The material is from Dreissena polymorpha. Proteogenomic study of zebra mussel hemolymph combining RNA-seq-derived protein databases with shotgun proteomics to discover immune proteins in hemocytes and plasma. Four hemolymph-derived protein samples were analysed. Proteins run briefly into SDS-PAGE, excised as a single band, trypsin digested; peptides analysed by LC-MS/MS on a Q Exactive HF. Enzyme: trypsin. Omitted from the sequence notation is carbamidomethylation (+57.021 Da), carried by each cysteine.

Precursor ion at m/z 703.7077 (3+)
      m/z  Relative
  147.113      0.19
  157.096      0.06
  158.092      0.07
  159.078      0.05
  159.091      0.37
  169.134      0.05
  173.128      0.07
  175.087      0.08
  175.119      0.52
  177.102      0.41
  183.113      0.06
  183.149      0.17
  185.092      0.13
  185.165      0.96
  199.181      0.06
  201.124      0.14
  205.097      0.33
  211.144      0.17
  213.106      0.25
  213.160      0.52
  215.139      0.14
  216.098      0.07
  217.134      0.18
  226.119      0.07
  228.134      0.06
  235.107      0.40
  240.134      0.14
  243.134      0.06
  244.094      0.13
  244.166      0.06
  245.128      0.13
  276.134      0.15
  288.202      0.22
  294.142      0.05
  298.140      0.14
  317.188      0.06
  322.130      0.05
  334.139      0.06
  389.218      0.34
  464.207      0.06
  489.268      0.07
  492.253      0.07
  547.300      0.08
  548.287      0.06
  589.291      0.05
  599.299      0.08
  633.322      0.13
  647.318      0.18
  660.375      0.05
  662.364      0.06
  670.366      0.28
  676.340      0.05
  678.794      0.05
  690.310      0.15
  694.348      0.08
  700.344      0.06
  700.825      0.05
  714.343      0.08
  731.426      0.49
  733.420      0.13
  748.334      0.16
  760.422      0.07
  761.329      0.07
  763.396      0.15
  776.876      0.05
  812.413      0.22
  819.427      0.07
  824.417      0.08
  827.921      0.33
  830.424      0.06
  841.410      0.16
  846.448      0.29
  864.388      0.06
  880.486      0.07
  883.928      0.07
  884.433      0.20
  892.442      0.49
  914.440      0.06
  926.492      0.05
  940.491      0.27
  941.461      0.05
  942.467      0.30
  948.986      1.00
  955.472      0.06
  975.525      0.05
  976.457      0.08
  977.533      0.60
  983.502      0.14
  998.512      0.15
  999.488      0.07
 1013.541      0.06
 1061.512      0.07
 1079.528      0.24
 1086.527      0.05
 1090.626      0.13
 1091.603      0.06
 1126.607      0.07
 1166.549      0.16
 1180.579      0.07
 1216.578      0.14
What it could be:
1) LVLEEADRSLHDALCVIR, 0.99
Mods: only the fixed ones | Backbone bonds with an ion: 14 of 17 | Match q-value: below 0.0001 | From protein: T-complex protein 1 subunit delta (DPMN_101754, A0A9D4LKH8)
What each peak is: y16^2 at 948.986, a2 at 185.165, b2 at 213.160, y1 at 175.119, y6 at 731.426, y15^2 at 892.442, y14^2 at 827.921, y7 at 846.448, y11^2 at 670.366, y2 at 288.202, y17^2 at 998.512, y13^2 at 763.396, y8 at 983.502, y4 at 547.300, y8^2 at 492.253, y1-17 at 158.092, y15-17^2 at 883.928, b10 at 1126.607, b8 at 926.492, y5 at 660.375